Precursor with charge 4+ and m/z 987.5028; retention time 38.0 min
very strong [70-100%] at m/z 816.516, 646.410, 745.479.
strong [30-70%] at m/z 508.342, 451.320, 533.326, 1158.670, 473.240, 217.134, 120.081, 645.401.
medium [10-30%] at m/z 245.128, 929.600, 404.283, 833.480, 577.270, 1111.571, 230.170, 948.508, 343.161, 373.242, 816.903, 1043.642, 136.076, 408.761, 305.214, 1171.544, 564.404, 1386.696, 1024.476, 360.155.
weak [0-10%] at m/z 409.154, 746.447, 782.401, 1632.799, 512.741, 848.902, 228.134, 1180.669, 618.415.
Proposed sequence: [TMTpro]-VEIVAINDPFIDLNYMVYM[Oxidation]FQYDSTHGK[TMTpro]
ID confidence: 0.90
Alternative assignments: [TMTpro]-VEIVAINDPFIDLNYM[Oxidation]VYMFQYDSTHGK[TMTpro] (0.05)
Positional isomers that this scan does not fully resolve.
Calculated monoisotopic mass: 3945.9818 Da; Precursor mass error: +0.1 ppm; Bond coverage: 17 of 27; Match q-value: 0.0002
Peaks accounted for, assuming the first: 451.320 [y1]; 508.342 [y2]; 645.401 [y3]; 746.447 [y4]; 833.480 [y5]; 948.508 [y6]; 1111.571 [y7]; 1386.696 [y9]; 848.902 [y11^2]; 404.283 [b1]; 533.326 [b2]; 646.410 [b3]; 745.479 [b4]; 816.516 [b5]; 929.600 [b6]; 1043.642 [b7]; 1158.670 [b8]; 1632.799 [y11-CH4SO]; 816.903 [y11-CH4SO^2]; 618.415 [a3]; 217.134 [internal PF-CO]; 228.134 [internal IN]; 245.128 [internal PF]; 343.161 [internal IND]; 360.155 [internal DPF]; 409.154 [internal NYM]; 473.240 [internal DPFI]; 120.081 [immonium F]; 136.076 [immonium Y]; 305.214 [whole tag]

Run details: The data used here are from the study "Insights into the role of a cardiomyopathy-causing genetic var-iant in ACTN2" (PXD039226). Sample species: Mus musculus. E15.5 ventricular samples prepared and TMTpro 16-plex labelled with the EasyPep mini MS sample prep kit; LC-MS/MS on a Q Exactive HF; Proteome Discoverer 2.2 search against UniProt at 5% FDR. Recorded for this sample: strain: C57BL/6J; material: embryonic heart ventricle; time: embryonic day 15.5; multiplexed genotypes: wild type and homozygous Actn2 p.Met228Thr (6 each). The protease here was trypsin. The data come from Q Exactive HF.